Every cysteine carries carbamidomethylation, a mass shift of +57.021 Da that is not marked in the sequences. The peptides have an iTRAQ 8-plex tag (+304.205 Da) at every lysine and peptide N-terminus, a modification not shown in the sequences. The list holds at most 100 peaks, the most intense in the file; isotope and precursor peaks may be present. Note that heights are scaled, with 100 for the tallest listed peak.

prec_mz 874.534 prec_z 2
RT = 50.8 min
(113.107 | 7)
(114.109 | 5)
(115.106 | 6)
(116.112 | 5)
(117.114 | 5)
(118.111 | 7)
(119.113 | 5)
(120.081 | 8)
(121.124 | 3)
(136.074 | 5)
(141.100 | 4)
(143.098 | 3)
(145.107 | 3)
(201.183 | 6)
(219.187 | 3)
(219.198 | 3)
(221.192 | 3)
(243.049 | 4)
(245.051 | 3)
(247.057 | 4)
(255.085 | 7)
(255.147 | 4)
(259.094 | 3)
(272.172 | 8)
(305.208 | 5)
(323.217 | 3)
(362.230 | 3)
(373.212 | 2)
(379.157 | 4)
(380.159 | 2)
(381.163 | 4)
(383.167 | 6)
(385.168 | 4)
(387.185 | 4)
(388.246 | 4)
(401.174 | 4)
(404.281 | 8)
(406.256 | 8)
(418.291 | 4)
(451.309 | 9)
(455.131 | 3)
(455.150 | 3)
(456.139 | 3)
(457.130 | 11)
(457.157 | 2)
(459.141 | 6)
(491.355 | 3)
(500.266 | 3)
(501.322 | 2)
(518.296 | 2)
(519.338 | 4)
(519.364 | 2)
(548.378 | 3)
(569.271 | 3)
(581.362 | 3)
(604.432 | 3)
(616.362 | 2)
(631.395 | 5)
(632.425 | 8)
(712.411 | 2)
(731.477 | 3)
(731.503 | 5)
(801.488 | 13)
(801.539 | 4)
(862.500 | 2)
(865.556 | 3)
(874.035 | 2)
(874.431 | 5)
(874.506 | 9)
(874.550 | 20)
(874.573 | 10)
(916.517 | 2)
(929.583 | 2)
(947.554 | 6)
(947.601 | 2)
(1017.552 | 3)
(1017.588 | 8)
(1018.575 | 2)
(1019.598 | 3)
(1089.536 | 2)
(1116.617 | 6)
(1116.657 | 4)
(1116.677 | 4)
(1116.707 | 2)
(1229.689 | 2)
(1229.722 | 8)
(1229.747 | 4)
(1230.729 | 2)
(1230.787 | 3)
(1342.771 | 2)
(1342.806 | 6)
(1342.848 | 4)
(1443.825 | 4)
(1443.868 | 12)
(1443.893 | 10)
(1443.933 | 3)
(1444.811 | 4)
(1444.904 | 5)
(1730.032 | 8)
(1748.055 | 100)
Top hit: TLLVTDAVIFVPR (almost certain)
Chemical formula: C75[13C]7H138N19[15N]O21; Calculated monoisotopic mass: 1747.0551 Da; Backbone bonds with an ion: 8 of 12; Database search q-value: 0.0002; Measured neutral mass: 1747.053 Da
Fragment ions: {"113.107": "reporter ion", "114.109": "reporter ion", "115.106": "reporter ion", "116.112": "reporter ion", "117.114": "reporter ion", "118.111": "reporter ion", "119.113": "reporter ion", "255.147": "y2-17", "272.172": "y2", "406.256": "b1", "491.355": "a2", "519.338": "b2", "604.432": "a3", "631.395": "y5", "632.425": "b3", "731.503": "b4", "801.488": "y7", "916.517": "y8", "947.554": "b6", "1017.588": "y9", "1116.657": "y10", "1229.722": "y11", "1230.729": "y11 M+1", "1342.806": "y12", "1748.055": "p"}

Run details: The sample comes from Arachis hypogaea. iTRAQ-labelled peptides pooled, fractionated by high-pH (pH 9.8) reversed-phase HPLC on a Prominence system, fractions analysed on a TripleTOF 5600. Experimental condition: run type: fraction series; material: shell; extract: high-pH reversed-phase peptide fraction; itraq channels: mixed treatment conditions. The proteins had been digested by trypsin. The peptides were measured on TripleTOF 5600.